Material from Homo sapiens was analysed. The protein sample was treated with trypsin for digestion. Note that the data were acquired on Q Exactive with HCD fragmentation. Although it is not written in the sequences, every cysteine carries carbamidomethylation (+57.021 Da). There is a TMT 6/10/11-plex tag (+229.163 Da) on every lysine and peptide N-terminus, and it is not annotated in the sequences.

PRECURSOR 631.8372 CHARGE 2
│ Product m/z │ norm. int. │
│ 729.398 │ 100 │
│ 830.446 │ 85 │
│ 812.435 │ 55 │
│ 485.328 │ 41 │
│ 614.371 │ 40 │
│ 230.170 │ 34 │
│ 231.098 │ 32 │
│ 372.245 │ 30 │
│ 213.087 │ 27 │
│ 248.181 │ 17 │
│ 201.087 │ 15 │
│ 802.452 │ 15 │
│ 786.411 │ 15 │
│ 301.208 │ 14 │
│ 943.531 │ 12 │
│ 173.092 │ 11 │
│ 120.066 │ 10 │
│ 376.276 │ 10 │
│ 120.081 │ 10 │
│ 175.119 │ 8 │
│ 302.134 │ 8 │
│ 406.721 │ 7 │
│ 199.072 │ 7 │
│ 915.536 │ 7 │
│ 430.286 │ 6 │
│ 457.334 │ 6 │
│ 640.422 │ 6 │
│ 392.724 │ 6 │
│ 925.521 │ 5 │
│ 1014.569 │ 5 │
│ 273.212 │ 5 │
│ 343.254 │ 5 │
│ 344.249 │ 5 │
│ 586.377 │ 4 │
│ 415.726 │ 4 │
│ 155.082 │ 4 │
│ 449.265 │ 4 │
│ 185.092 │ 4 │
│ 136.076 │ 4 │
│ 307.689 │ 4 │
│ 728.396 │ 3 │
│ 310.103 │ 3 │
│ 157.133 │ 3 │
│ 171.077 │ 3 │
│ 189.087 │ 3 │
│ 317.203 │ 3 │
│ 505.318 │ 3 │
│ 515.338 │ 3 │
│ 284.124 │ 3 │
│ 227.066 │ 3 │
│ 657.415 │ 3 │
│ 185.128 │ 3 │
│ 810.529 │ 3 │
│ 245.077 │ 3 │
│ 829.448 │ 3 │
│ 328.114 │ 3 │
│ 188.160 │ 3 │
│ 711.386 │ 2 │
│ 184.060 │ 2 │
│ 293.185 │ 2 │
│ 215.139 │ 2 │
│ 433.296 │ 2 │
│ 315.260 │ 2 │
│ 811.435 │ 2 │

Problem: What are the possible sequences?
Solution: AALEDTLAET
Assignment confidence: 99%

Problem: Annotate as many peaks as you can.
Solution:
120.066  y1
301.208  b1
372.245  b2
485.328  b3
614.371  b4
729.398  b5
830.446  b6
943.531  b7
1014.569  b8
231.098  y2-H2O
302.134  y3-H2O
711.386  b5-H2O
812.435  b6-H2O
925.521  b7-H2O
273.212  a1
344.249  a2
457.334  a3
586.377  a4
802.452  a6
915.536  a7
157.133  internal AL-CO
173.092  internal AE-CO
185.128  internal AL
201.087  internal AE
215.139  internal TL
227.066  internal ED-H2O
245.077  internal ED
230.170  intact tag

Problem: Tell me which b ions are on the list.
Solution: b1, b2, b3, b4, b5, b6, b7 and b8.

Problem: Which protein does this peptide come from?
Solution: Keratin, type I cytoskeletal 19 (KRT19, P08727), residues 318 to 327.

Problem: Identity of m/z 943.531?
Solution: At m/z 943.531: b7, corresponding to the first 7 residues (AALEDTL), charge 1+.

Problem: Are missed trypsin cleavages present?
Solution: Zero.